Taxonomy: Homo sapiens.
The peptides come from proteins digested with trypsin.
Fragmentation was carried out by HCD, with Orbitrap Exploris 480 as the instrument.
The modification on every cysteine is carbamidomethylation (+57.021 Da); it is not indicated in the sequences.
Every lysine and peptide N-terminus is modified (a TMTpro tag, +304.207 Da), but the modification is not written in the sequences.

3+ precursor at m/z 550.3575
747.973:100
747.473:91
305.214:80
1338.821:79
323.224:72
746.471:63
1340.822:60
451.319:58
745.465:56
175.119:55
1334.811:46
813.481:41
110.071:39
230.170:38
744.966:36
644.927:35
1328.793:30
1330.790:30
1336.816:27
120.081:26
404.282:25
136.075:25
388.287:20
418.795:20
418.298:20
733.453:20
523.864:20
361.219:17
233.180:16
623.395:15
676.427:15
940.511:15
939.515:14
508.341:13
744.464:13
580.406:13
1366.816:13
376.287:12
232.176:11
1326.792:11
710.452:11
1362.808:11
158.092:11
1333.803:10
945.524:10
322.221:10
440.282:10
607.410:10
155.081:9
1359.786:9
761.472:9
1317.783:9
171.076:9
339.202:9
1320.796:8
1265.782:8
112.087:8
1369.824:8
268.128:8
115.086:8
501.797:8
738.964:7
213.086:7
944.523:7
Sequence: VKPLLQ(deam)VSR
Match probability: 99%
Mods: deamidation on Q6
Chemical formula: C63[13C]14H135N15[15N]4O19
Precursor error: -1.6 ppm
Share of listed intensity explained: 22%
Bond coverage: 6 of 8
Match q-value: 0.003
Protein's organism: Homo sapiens
Observed mass: 1648.051 Da
Peak assignments:
175.119: y1
361.219: y3
813.481: y7
623.395: y8^2
404.282: b1
418.795: b2^2
523.864: b4^2
580.406: b5^2
644.927: b6^2
158.092: y1-NH3
376.287: a1
112.087: R-NH3 immonium
305.214: whole tag